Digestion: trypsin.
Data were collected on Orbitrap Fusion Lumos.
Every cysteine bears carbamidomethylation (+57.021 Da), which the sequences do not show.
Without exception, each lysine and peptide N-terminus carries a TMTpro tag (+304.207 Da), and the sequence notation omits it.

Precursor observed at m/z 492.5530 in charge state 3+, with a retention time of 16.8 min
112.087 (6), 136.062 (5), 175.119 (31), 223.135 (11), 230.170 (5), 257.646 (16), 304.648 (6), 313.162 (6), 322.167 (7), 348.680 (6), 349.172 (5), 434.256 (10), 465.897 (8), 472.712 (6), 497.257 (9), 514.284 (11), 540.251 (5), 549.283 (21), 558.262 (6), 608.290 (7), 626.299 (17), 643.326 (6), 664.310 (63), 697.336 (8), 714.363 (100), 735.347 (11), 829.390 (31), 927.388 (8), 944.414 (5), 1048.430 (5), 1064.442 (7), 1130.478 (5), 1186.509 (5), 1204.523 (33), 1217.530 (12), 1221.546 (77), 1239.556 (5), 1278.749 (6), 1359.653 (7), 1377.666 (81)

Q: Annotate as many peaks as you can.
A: [(714.363, "y7-H3PO4"), (664.310, "b3"), (175.119, "y1"), (829.390, "y8-H3PO4"), (549.283, "b2"), (257.646, "y5-H3PO4++"), (514.284, "y5-H3PO4"), (223.135, "y4++"), (735.347, "b4"), (434.256, "b1"), (322.167, "y6-H3PO4++"), (643.326, "y6-H3PO4"), (472.712, "y9-H3PO4++"), (112.087, "imm R-NH3"), (944.414, "y9-H3PO4")]

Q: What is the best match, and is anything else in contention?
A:
1. EDDAES[+79.9663]GGRR - 0.99

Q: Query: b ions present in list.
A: b1, b2, b3 and b4.

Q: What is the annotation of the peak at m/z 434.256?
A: m/z 434.256 is assigned as b1, that is, the first residue (E), charge 1+.

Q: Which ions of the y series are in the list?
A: y1 and y4.